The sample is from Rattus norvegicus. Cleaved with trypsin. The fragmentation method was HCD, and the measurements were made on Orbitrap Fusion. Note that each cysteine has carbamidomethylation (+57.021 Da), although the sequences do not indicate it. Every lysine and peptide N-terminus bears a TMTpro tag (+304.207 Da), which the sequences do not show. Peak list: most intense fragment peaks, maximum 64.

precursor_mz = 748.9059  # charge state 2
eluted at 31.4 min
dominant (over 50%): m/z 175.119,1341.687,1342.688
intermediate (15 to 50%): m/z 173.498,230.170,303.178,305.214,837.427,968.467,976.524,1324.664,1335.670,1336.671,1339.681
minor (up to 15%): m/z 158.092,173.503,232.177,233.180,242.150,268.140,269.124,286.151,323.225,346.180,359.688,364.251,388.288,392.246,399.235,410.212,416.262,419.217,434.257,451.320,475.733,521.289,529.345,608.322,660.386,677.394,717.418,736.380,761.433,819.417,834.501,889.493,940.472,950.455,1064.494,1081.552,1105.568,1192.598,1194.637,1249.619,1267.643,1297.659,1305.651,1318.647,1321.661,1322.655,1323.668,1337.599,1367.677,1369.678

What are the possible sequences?
SESQTMLLQR (99%)

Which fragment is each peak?
175.119: y1 | 303.178: y2 | 416.262: y3 | 529.345: y4 | 660.386: y5 | 761.433: y6 | 889.493: y7 | 976.524: y8 | 1105.568: y9 | 392.246: b1 | 521.289: b2 | 608.322: b3 | 736.380: b4 | 837.427: b5 | 968.467: b6 | 1081.552: b7 | 1194.637: b8 | 158.092: y1-17 | 286.151: y2-17 | 399.235: y3-17 | 819.417: b5-18 | 950.455: b6-18 | 364.251: a1 | 940.472: a6 | 346.180: TML internal | 305.214: intact tag

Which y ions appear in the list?
y1, y2, y3, y4, y5, y6, y7, y8 and y9.

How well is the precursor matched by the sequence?
Calculated m/z 748.9067 implies an error of -1.1 ppm.

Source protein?
Serine/threonine-protein kinase LMTK2 (Lmtk2, D3ZBH5), residues 235 to 244.